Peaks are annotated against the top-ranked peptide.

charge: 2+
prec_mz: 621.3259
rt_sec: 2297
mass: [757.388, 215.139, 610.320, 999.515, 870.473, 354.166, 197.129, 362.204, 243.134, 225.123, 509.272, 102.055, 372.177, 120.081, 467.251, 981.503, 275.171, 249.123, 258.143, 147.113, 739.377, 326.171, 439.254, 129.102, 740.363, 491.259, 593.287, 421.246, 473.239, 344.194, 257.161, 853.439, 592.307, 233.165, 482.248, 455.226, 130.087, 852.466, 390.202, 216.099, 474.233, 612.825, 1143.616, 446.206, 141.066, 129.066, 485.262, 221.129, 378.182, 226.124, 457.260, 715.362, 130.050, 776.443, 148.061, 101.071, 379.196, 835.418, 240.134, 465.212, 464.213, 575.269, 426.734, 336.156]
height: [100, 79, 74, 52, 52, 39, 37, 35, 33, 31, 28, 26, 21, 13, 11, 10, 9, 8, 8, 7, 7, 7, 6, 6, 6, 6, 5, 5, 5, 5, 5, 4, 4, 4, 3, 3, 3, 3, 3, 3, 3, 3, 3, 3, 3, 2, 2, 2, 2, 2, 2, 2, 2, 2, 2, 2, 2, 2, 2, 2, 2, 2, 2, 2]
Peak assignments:
101.071 → imm Q
102.055 → a1
120.081 → imm F
129.102 → y1-18
130.087 → y1-17
147.113 → y1
215.139 → a2
216.099 → int. SQ
221.129 → int. FT-28
225.123 → b2-18
226.124 → b2-18+i
243.134 → b2
249.123 → int. FT
257.161 → y2-18
258.143 → y2-17
275.171 → y2
336.156 → int. TFS
344.194 → y3-18
354.166 → b3-18
362.204 → y3
372.177 → b3
379.196 → y6^2
390.202 → int. ELF
426.734 → y7-18^2
464.213 → int. TFSQ
467.251 → b4-18
485.262 → b4
491.259 → y4-18
509.272 → y4
592.307 → y5-18
593.287 → y5-17
610.320 → y5
715.362 → b6-18
739.377 → y6-18
740.363 → y6-17
757.388 → y6
852.466 → y7-18
853.439 → y7-17
870.473 → y7
981.503 → y8-18
999.515 → y8
Suggested sequence: ELELFTFSQK
Assignment confidence: very strong, 99%
Modifications: none; Elemental formula: C58H88N12O18; Theoretical neutral mass: 1240.6340 Da; Intensity explained: 87%; Cleavages seen: 8 of 9; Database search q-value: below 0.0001; From protein: Threonine--tRNA ligase (thrS, F0RHF8); Protein's organism: Cellulophaga lytica

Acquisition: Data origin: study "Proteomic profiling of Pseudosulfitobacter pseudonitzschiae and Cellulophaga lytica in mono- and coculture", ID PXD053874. Species listed for the study: Cellulophaga lytica and Pseudosulfitobacter pseudonitzschiae. Cells harvested from RMAR agar plates, lysed in SDS/DTT buffer by sonication, digested using protein aggregation capture on microparticles; nano-LC (nLC1000) Orbitrap Exploris 480 data-dependent MS/MS, label-free quantification with MaxQuant. Recorded for this sample: material: cells from agar colonies; medium: RMAR agar (1.2% agar). Proteins were proteolysed with trypsin. The peptide ions were fragmented by HCD; the mass spectrometer was Orbitrap Exploris 480.